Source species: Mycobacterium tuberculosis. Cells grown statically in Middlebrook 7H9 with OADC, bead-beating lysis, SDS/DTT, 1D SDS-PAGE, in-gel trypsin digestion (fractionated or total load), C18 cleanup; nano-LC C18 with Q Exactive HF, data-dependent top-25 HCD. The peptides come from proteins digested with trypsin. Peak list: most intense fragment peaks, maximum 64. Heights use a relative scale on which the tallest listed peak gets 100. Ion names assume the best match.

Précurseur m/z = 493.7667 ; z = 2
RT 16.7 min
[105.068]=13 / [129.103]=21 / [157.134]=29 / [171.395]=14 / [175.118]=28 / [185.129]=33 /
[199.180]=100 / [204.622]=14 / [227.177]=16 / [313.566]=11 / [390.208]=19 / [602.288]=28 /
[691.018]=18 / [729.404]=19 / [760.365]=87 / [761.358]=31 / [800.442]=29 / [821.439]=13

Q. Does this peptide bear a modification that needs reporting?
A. No.

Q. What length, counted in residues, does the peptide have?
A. The peptide has 9 residues.

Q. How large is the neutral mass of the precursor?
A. Mass (neutral) 985.519 Da, computed as (m/z − 1.00728) × 2.

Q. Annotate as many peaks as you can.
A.
175.118 y1+
199.180 a2+
227.177 b2+
390.208 y3+
602.288 y5+
760.365 y7+

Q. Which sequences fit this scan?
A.
1) LISAPDSQR [99%]

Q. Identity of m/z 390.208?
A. The peak at m/z 390.208 is assigned to y3+, which represents the last 3 residues (SQR), charge 1+.

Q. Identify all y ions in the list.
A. y1, y3, y5 and y7.

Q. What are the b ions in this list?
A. b2.